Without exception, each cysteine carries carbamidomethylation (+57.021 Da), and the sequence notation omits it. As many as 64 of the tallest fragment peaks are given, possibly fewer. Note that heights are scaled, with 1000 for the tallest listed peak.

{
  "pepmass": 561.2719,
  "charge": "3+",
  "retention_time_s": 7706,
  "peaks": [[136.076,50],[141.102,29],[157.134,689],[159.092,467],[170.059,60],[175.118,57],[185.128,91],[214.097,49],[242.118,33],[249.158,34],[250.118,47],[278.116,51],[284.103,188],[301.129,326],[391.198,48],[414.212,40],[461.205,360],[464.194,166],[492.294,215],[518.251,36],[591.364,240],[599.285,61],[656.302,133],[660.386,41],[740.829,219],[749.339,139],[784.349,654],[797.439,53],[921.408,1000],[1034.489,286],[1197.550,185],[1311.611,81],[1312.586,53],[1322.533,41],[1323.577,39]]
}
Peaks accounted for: no assignments
Match: not identified

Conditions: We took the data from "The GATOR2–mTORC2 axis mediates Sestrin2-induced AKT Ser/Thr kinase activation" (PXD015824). This one is from Homo sapiens. Protein cleavage by trypsin. Spectra were recorded on Orbitrap Fusion using HCD fragmentation.